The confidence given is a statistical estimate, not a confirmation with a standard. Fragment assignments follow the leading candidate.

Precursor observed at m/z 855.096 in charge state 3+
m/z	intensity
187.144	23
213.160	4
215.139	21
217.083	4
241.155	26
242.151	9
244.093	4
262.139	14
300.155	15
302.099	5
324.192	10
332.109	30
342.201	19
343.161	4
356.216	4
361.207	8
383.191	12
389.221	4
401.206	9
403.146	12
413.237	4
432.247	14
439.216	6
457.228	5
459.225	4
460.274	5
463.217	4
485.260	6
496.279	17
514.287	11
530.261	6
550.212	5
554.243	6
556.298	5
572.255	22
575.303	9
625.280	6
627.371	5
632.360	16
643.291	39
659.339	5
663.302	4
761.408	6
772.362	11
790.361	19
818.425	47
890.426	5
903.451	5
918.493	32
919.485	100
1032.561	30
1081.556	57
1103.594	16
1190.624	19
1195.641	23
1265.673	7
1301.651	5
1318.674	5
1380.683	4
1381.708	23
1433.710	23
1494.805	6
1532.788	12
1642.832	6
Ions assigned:
internal LT-CO 187.144
a_2 213.160
internal LT 215.139
internal TD 217.083
b_2 241.155
internal LQ 242.151
internal DQ 244.093
y_2 262.139
internal DDA 302.099
b_3-H2O 324.192
internal TDD 332.109
b_3 342.201
internal QVD 343.161
y_3 361.207
y_8-NH3 2+ 401.206
internal TDDA 403.146
y_4 432.247
b_4-H2O 439.216
b_4 457.228
b_5-H2O 554.243
b_5 572.255
b_6-H2O 625.280
y_6 632.360
b_6 643.291
y_7 761.408
b_7 790.361
y_8 818.425
b_8 903.451
y_10 1032.561
y_11 1103.594
y_12 1190.624
y_13-NH3 1301.651
y_13 1318.674
y_14 1433.710
y_15 1532.788
y_16-H2O 1642.832
Potential peptides:
#1 [+27.9949]-IVTDDAFLQVDQSALTGESLAVDK | probable
PTMs: formylation on the N-terminus
Molecular formula: C111H179N27O42
Calculated monoisotopic mass: 2562.2701 Da
Bonds covered: 19 of 23
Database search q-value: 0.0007
Source protein: Plasma membrane ATPase (SMACR_02399, A0A8S8ZI81)
Residues: 218-241
Observed mass: 2562.266 Da
Order not fixed by the main ion series: I1-V2, L15-T16, S19-L20, D23-K24

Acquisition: Species of origin: Sordaria macrospora. Sample conditions: material: mycelium; medium: biomalt maize medium (BMM), liquid; time: 3 days growth; extract: anti-TagRFP-T pulldown, in-gel tryptic digest. Digestion: trypsin. MS used: Q Exactive HF. Note that fragments of known charge are reported as if singly charged.